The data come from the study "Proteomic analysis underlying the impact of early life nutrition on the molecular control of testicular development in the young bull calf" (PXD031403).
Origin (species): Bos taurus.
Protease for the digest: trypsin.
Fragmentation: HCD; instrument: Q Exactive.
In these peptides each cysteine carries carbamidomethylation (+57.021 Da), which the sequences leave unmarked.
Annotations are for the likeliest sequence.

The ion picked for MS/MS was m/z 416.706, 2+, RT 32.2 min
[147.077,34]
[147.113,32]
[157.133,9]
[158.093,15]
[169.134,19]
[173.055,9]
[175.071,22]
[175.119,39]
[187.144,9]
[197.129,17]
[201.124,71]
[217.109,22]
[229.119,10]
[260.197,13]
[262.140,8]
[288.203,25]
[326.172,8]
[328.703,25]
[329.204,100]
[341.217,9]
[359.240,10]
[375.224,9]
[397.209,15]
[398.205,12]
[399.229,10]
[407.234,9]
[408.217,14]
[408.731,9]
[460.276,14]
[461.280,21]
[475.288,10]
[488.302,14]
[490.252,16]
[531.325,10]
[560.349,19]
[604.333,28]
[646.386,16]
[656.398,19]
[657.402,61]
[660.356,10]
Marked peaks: y1 +K 147.113 | y2 +D 262.140 | y3 +L 375.224 | y4 +D 490.252 | y6 +GL 660.356 | b2 +DG 173.055
Sequences that fit: {"DGGLDLDK": "90%"}
Chemical formula: C34H57N9O15
Calculated mass: 831.3974 Da
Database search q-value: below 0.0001
Species: Bos taurus
Stretches of unproven order: D1-G2, G3-L4